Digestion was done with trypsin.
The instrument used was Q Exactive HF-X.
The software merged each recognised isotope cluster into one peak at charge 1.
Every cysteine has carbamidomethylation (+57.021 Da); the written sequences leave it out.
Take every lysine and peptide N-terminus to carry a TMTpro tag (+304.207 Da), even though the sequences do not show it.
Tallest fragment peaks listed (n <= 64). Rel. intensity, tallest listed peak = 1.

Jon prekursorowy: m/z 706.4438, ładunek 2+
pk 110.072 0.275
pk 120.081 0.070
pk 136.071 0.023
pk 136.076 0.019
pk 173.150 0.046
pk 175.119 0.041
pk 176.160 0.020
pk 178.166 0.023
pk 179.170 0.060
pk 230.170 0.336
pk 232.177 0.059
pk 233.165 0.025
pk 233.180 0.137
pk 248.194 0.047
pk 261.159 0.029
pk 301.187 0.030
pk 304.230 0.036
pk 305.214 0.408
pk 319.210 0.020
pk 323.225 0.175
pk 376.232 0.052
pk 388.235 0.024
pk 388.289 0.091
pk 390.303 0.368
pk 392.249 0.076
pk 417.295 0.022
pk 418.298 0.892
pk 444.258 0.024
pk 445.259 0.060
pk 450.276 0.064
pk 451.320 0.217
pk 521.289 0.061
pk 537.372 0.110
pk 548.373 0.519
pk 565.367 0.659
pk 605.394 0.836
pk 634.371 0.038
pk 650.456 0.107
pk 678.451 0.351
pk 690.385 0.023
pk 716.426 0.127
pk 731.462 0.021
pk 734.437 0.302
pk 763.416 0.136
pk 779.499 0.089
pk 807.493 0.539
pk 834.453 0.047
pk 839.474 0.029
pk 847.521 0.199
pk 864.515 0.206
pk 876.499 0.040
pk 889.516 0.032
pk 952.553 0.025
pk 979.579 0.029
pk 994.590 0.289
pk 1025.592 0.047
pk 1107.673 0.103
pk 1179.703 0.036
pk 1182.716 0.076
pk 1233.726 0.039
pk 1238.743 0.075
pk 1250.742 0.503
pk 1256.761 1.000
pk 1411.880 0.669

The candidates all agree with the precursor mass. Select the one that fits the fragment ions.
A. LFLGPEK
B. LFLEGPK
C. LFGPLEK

B fits best.

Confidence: very high
Assigned peaks: y1 at 451.320, y2 at 548.373, y3 at 605.394, y4 at 734.437, y5 at 847.521, y6 at 994.590, b1 at 418.298, b2 at 565.367, b3 at 678.451, b4 at 807.493, b5 at 864.515, y4-H2O at 716.426, a1 at 390.303, a2 at 537.372, a3 at 650.456, a4 at 779.499, parent at 1411.880, int FL-CO at 233.165, int FL at 261.159, immonium F at 120.081, intact tag at 305.214